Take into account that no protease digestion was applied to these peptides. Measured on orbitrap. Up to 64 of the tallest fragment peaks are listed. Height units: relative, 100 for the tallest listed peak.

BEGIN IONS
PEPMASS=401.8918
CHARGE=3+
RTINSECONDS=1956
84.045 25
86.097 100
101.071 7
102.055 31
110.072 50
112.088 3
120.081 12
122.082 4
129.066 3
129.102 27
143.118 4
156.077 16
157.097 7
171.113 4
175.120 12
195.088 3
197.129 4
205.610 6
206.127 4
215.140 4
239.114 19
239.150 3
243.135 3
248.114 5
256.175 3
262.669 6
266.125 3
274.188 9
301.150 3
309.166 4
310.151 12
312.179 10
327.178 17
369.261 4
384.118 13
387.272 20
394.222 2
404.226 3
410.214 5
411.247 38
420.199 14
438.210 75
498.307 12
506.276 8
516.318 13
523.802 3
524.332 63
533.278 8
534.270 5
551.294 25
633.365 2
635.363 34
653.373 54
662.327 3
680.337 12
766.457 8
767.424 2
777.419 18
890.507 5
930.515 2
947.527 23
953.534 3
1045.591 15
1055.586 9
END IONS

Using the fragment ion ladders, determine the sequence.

The 3+ precursor at m/z 401.8918 corresponds to a neutral mass of 1202.654 Da.

Series: y; read from: C-terminus; start: water plus a proton (19.018):
y1 156.077: +137.059 = H
y2 312.179: +156.102 = R
y3 411.247: +99.068 = V
y4 524.332: +113.085 = L/I
y5 653.373: +129.041 = E
y6 766.457: +113.084 = L/I
Subtract the last y ion from the whole peptide (MH+): 437.20 = a stretch of undetermined residues

Starting from a proton (1.007), the b series reads from the N-terminus:
b2 239.114: +238.107 = possibly H + T
b3 310.151: +71.037 = A
b4 438.210: +128.059 = Q
b5 551.294: +113.084 = L/I
b6 680.337: +129.043 = E

Combined: <238.107>AQLELVRH. These steps give only the mass of each gap. Read L as L or I.

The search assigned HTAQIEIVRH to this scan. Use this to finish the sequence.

238.107 = HT (calculated 238.107)
The peptide's calculated mass is 1202.652 Da.

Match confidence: 99%
Fragment ions:
| m/z | ion |
|---|---|
| 84.045 | immonium E-H2O |
| 86.097 | immonium L/I |
| 101.071 | immonium Q |
| 102.055 | immonium E |
| 110.072 | immonium H |
| 112.088 | immonium R-NH3 |
| 156.077 | y1 |
| 206.127 | y3 2+ |
| 215.140 | int IE-CO |
| 239.114 | b2 |
| 243.135 | int IE |
| 256.175 | int VR |
| 262.669 | y4 2+ |
| 301.150 | int TAQ |
| 310.151 | b3 |
| 312.179 | y2 |
| 369.261 | int IVR |
| 394.222 | y3-NH3 |
| 410.214 | a4 |
| 411.247 | y3 |
| 420.199 | b4-H2O |
| 438.210 | b4 |
| 498.307 | int EIVR |
| 524.332 | y4 |
| 533.278 | b5-H2O |
| 534.270 | b5-NH3 |
| 551.294 | b5 |
| 635.363 | y5-H2O |
| 653.373 | y5 |
| 662.327 | b6-H2O |
| 680.337 | b6 |
| 766.457 | y6 |